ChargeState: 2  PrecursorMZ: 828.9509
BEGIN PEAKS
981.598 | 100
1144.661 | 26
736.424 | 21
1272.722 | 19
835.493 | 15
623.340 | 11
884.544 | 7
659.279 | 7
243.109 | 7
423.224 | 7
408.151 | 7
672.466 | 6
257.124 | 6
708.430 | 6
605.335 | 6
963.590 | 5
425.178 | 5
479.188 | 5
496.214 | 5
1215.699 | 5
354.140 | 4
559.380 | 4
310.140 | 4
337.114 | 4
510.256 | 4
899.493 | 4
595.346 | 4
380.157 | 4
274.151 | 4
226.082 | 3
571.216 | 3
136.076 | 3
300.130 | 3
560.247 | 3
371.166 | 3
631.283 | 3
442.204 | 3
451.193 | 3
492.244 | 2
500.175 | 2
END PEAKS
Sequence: AANQGAYPPDLSLIVK
Estimated probability: 0.99
Precursor mass error: -0.6 ppm | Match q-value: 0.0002 | From protein: Cytochrome b-c1 complex catalytic subunit, mitochondrial (CYT1, A0A1D8PHA3) | Position in protein: 148-163 | Protein's organism: Candida albicans | Neutral mass: 1655.887 Da | Order not shown by the fragments: A1-N3, P9-D10, S12-K16
Ion assignments: 559.380 = y5+, 672.466 = y6+, 884.544 = y8+, 981.598 = y9+, 1144.661 = y10+, 1215.699 = y11+, 1272.722 = y12+, 257.124 = b3+, 442.204 = b5+, 963.590 = y9-H2O+, 425.178 = b5-NH3+, 496.214 = b6-NH3+, 659.279 = b7-NH3+, 243.109 = internal NQ, 300.130 = internal NQG, 310.140 = internal PPD, 371.166 = internal ANQG, 423.224 = internal PPDL, 510.256 = internal PPDLS, 623.340 = internal PPDLSL, 136.076 = immonium Y

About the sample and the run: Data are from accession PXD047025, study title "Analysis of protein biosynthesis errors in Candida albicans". The origin of the sample is Candida albicans. Cleavage enzyme: trypsin. The experiment used Q Exactive as its mass spectrometer.